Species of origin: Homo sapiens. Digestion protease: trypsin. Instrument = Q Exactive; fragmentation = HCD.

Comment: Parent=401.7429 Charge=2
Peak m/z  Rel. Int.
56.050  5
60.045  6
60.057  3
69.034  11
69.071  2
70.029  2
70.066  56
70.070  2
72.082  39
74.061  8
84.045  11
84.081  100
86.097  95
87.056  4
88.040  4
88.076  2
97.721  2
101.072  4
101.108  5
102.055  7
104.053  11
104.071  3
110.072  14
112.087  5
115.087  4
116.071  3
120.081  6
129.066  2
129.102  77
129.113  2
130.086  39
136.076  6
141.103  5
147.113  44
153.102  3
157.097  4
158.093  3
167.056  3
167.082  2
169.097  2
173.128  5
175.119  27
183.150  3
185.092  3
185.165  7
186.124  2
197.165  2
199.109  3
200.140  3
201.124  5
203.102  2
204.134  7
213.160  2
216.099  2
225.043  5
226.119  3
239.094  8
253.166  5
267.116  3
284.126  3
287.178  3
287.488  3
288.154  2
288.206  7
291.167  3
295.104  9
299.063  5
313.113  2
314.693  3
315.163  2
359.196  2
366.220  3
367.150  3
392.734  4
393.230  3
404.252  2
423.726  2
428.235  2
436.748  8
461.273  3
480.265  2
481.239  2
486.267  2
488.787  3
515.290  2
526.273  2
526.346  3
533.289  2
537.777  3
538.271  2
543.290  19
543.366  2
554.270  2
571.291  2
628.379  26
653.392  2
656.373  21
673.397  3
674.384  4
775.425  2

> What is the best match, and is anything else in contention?
1. LRESGLK: highly likely, 95%

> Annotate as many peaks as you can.
| m/z | ion |
|---|---|
| 60.045 | immonium S |
| 84.045 | immonium E-H2O |
| 84.081 | immonium K-NH3 |
| 86.097 | immonium L/I |
| 101.108 | immonium K |
| 102.055 | immonium E |
| 112.087 | immonium R-NH3 |
| 129.102 | y1-H2O |
| 129.113 | immonium R |
| 130.086 | y1-NH3 |
| 147.113 | y1 |
| 253.166 | b2-NH3 |
| 392.734 | parent-H2O(2+) |
| 393.230 | parent-NH3(2+) |
| 404.252 | y4 |
| 486.267 | b4 |
| 515.290 | y5-H2O |
| 533.289 | y5 |
| 543.290 | b5 |
| 628.379 | a6 |
| 656.373 | b6 |

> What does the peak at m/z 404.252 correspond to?
The ion y4 gives the peak at m/z 404.252; it corresponds to the last 4 residues (SGLK), charge 1+.

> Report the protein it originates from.
Flavin reductase (NADPH) (BLVRB, P30043), residues 139 to 145.

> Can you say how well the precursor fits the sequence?
Referenced to the computed m/z of 401.7427, the error is +0.5 ppm.